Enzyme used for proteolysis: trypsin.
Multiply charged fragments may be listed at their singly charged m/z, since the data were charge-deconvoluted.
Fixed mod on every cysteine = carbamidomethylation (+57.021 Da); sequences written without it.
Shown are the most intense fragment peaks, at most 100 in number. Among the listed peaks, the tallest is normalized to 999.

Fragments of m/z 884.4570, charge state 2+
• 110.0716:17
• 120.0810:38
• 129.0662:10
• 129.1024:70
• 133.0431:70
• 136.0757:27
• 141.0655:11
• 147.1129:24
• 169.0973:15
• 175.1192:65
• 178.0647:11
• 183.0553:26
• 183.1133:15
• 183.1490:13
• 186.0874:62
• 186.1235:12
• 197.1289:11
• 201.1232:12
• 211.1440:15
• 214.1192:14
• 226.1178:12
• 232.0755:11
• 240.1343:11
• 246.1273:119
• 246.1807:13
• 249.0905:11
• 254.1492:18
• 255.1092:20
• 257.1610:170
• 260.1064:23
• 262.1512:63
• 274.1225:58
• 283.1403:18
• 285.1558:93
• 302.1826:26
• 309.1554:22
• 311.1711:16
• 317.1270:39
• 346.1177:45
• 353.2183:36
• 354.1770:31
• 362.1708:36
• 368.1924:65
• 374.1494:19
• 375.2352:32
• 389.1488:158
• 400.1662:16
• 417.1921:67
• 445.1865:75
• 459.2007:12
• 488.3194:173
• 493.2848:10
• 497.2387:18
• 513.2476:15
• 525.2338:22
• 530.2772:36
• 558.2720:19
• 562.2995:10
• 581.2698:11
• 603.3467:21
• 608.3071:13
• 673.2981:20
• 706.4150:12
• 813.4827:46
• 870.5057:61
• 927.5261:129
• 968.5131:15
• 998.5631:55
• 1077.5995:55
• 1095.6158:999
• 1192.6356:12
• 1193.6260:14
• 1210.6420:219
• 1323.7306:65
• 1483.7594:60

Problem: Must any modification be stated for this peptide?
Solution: Modifications to report: none.

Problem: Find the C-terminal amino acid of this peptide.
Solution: Arginine (R)

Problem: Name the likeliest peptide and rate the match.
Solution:
#1 AGGVCIDPAGGPLDLLSR	confident

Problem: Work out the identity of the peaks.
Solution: y11 1095.6158; y12 1210.6420; y4 488.3194; a4 257.1610; CID internal 389.1488; y9 927.5261; CI-CO internal 246.1273; b4 285.1558; b5 445.1865; immonium C(cam) 133.0431; a5 417.1921; y1 175.1192; y13 1323.7306; y2 262.1512; b3 186.0874; y8 870.5057; y14 1483.7594; CI internal 274.1225; y11-H2O 1077.5995; y10 998.5631; y7 813.4827; GVC internal 317.1270; a6 530.2772; y3 375.2352; VC internal 260.1064; y5 603.3467; b7 673.2981; GGVC internal 374.1494; b6 558.2720; PAGG internal 283.1403; PA internal 169.0973; PL internal 211.1440; LS-H2O internal 183.1133; GGV internal 214.1192; y12-NH3 1193.6260; PL-CO internal 183.1490; y12-H2O 1192.6356; PAG internal 226.1178; LS internal 201.1232; b2 129.0662